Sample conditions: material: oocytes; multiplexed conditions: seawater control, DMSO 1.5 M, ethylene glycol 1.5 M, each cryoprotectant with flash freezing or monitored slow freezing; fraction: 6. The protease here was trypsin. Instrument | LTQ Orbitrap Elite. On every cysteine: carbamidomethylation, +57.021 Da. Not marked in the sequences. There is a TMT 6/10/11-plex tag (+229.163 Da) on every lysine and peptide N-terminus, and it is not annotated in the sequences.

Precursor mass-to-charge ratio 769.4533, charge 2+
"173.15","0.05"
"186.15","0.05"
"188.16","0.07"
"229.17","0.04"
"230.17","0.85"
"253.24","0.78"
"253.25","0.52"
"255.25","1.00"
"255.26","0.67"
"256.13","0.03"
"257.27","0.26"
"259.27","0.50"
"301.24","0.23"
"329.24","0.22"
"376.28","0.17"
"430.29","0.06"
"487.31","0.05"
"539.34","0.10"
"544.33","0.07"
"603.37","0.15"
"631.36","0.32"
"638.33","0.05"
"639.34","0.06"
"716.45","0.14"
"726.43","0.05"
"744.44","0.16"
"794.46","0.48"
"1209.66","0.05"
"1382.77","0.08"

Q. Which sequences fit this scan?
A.
  VTGGSLPGTYK	firm, 99%

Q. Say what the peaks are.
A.
mz,ion
376.28,y1
539.34,y2
794.46,y5
1209.66,y10
329.24,b1
430.29,b2
487.31,b3
544.33,b4
631.36,b5
744.44,b6
726.43,b6-H2O
301.24,a1
603.37,a5
716.45,a6
256.13,internal PGT
230.17,whole tag

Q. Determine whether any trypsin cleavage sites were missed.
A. Zero.

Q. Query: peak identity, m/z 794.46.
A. Ion y5 is the peak at m/z 794.46: the last 5 residues (PGTYK), charge 1+.

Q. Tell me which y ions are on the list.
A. y1, y2, y5 and y10.

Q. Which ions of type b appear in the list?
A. b1, b2, b3, b4, b5 and b6.